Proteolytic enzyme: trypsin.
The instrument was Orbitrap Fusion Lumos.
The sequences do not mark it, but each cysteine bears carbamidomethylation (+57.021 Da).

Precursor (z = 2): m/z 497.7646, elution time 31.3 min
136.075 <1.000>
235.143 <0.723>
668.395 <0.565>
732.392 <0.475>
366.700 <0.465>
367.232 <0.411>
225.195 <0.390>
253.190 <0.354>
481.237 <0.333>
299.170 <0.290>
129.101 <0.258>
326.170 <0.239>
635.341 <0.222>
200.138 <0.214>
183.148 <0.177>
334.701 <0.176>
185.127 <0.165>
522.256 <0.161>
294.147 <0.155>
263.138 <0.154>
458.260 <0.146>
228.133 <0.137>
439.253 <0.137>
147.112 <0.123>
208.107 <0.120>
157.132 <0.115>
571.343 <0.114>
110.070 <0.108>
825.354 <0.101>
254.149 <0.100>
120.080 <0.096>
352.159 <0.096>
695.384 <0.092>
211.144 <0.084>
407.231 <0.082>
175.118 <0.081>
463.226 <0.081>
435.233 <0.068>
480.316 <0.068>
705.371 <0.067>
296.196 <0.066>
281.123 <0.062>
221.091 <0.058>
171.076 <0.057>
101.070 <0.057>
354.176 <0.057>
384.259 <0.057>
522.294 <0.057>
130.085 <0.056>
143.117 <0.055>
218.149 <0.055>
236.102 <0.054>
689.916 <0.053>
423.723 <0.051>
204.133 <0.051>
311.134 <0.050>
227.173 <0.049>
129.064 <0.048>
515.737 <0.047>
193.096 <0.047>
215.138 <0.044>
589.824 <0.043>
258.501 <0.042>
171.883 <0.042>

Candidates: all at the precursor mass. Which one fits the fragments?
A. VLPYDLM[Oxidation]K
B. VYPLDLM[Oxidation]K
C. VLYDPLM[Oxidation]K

Option B.

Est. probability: 0.99
Peak labels: 129.101 [y1-H2O] | 130.085 [y1-NH3] | 136.075 [Imm-Y] | 147.112 [y1] | 235.143 [a2] | 263.138 [b2] | 294.147 [y2] | 326.170 [int(PLD)] | 334.701 [y6-CH4SO++] | 366.700 [y6++] | 407.231 [y3] | 439.253 [int(PLDL)] | 458.260 [y4-CH4SO] | 522.256 [y4] | 571.343 [y5-CH4SO] | 635.341 [y5] | 668.395 [y6-CH4SO] | 732.392 [y6]